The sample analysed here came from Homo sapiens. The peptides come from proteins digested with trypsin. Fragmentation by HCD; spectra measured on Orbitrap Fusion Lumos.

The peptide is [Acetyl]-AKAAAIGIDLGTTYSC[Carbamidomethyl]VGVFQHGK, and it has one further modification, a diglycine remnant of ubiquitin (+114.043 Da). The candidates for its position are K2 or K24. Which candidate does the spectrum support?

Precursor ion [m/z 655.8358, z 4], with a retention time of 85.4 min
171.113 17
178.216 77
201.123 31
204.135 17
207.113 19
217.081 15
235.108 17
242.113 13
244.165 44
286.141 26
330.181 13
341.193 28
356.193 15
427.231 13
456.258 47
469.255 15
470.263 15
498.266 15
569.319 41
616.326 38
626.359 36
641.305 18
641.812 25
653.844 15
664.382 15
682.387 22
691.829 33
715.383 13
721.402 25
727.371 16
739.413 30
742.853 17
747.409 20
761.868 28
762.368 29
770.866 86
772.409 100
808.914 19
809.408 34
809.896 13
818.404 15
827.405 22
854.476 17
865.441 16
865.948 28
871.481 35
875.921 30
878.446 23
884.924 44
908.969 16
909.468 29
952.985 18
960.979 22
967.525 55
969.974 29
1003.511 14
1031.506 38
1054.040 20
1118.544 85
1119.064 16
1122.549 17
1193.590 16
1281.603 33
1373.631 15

K2 is the modified position, so the peptide reads [Acetyl]-AK[GG]AAAIGIDLGTTYSC[Carbamidomethyl]VGVFQHGK. A fit to y14++ at 770.866, y7 at 772.409 and y10 at 1118.544 is obtained with K2 and not with K24.

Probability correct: 99%
Peaks accounted for:
y2 204.135
y3 341.193
y4 469.255
y5 616.326
y6 715.383
y7 772.409
y8 871.481
y9 1031.506
y10 1118.544
y11 1281.603
y11++ 641.305
y12++ 691.829
y14++ 770.866
y15++ 827.405
y16++ 884.924
y18++ 969.974
b2 356.193
b3 427.231
b4 498.266
b6 682.387
b7 739.413
b9 967.525
b11++ 569.319
y14-H2O++ 761.868
y15-H2O++ 818.404
y16-H2O++ 875.921
y18-H2O++ 960.979
b6-H2O 664.382
b7-H2O 721.402
internal IG 171.113
internal GID 286.141
internal K[GG]AAA 456.258
y11++ iso1 641.812
y14-H2O++ iso1 762.368